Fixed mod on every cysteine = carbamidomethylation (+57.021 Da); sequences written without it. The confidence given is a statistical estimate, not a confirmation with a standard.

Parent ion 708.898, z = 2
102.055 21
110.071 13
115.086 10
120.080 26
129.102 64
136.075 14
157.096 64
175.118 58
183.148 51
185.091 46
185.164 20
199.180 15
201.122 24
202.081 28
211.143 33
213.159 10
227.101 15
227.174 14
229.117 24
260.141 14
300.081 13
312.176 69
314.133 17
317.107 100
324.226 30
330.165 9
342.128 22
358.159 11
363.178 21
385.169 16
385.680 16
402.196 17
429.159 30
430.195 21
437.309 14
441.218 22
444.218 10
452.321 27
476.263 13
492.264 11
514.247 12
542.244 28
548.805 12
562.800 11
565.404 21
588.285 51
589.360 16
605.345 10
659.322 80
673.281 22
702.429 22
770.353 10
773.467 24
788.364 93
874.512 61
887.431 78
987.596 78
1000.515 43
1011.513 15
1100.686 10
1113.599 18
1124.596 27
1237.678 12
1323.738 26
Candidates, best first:
#1 SNDILTAIILGMR - firm, 99%
PTMs: none; Explained intensity: 25%; Cleavages seen: 9 of 12; From protein: Importin N-terminal domain-containing protein (TRIADDRAFT_54185, B3RRC4); Location: 164-176; Precursor neutral mass: 1415.781 Da; Residues whose order the peaks leave open: S1-N2, G11-M12
Fragment assignments: 175.118 is y(1) | 363.178 is y(3) | 476.263 is y(4) | 702.429 is y(6) | 773.467 is y(7) | 874.512 is y(8) | 987.596 is y(9) | 1100.686 is y(10) | 202.081 is b(2) | 317.107 is b(3) | 430.195 is b(4) | 300.081 is b(3)-NH3 | 402.196 is a(4)

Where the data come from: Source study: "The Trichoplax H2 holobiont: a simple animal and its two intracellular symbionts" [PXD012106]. This one is from Trichoplax sp. H2. Sample details: material: whole animals. Enzymatic digestion was performed using trypsin. Acquired on Q Exactive with HCD.